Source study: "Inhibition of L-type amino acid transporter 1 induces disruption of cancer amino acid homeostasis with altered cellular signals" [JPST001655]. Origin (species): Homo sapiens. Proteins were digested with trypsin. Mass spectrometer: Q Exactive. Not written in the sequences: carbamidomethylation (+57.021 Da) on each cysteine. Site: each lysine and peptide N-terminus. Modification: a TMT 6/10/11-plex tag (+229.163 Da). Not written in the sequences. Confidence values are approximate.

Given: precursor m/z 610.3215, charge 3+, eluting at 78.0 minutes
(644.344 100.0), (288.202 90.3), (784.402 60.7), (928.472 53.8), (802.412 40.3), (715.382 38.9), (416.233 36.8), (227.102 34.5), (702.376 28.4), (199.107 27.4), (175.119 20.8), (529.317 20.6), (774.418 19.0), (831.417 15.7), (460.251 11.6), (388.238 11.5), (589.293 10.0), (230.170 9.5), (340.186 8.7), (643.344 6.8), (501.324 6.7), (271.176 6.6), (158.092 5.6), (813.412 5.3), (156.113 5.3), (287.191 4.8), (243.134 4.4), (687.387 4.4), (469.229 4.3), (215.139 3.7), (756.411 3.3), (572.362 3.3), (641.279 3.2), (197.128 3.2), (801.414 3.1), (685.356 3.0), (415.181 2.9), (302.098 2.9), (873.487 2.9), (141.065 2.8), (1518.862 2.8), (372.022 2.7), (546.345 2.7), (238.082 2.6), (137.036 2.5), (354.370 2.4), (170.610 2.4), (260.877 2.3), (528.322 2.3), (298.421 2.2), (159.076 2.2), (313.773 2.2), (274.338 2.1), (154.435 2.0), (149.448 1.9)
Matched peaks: 141.065 (AS-H2O internal); 158.092 (y1-NH3); 159.076 (AS internal); 175.119 (y1); 197.128 (VP internal); 199.107 (PE-CO internal); 215.139 (EI-CO internal); 227.102 (PE internal); 230.170 (tag ion); 243.134 (EI internal); 271.176 (y2-NH3); 287.191 (b1); 288.202 (y2); 302.098 (EGD internal); 340.186 (PEL internal); 388.238 (a2); 415.181 (LEGD internal); 416.233 (b2); 460.251 (y4); 469.229 (PELE internal); 501.324 (a3); 529.317 (b3); 589.293 (y5); 641.279 (PELEGD internal); 644.344 (b4); 685.356 (y6-NH3); 687.387 (a5); 702.376 (y6); 715.382 (b5); 774.418 (a6); 784.402 (b6-H2O); 802.412 (b6); 813.412 (y7-H2O); 831.417 (y7); 928.472 (y8)
Top hit: GEIDASVPELEGDLR
Assignment confidence: firm, 99%
Runners-up: none in contention
Chemical formula: C75[13C]4H130N19[15N]O29
Precursor error: +0.5 ppm
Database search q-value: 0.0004
Protein match: Neuroblast differentiation-associated protein AHNAK (AHNAK, Q09666)
Species: Homo sapiens
Observed mass: 1827.943 Da
Residues whose order the peaks leave open: G12-D13